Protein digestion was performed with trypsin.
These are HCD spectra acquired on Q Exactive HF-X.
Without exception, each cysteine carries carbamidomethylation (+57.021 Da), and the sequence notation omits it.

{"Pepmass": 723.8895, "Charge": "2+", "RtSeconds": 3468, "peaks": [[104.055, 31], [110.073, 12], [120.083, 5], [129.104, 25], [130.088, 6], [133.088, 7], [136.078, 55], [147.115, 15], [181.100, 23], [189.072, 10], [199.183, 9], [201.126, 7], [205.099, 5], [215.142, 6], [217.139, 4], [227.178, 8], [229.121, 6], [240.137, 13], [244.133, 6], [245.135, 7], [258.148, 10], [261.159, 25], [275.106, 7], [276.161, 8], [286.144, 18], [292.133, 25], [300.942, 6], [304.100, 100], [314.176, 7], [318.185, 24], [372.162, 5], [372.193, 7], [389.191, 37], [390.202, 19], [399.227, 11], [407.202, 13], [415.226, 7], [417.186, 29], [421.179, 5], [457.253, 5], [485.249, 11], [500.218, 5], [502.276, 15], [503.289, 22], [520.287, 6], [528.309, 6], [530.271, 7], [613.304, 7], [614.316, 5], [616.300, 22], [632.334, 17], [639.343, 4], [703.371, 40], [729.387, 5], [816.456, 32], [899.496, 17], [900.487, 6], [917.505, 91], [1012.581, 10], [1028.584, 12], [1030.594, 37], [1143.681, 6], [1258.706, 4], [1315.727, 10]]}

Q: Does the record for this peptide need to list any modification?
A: None to report.

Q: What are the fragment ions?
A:
| m/z | ion |
|---|---|
| 104.055 | imm M |
| 129.104 | y1-H2O |
| 130.088 | y1-NH3 |
| 147.115 | y1 |
| 189.072 | b2 |
| 199.183 | int. LL-CO |
| 201.126 | int. DL-CO |
| 215.142 | int. LT |
| 227.178 | int. LL |
| 229.121 | int. DL |
| 244.133 | y2-NH3 |
| 261.159 | y2 |
| 286.144 | int. GDL |
| 304.100 | b3 |
| 314.176 | int. LAE |
| 372.193 | y3-H2O |
| 389.191 | a4 |
| 390.202 | y3 |
| 399.227 | int. GDLL |
| 415.226 | int. TLAE |
| 417.186 | b4 |
| 502.276 | a5 |
| 503.289 | y4 |
| 530.271 | b5 |
| 613.304 | b6-H2O |
| 632.334 | y5 |
| 703.371 | y6 |
| 816.456 | y7 |
| 899.496 | y8-H2O |
| 900.487 | y8-NH3 |
| 917.505 | y8 |
| 1012.581 | y9-H2O |
| 1030.594 | y9 |
| 1143.681 | y10 |
| 1258.706 | y11 |
| 1315.727 | y12 |

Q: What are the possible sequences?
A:
- MGDLLTLAELENK [0.99]

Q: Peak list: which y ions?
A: y1, y2, y3, y4, y5, y6, y7, y8, y9, y10, y11 and y12.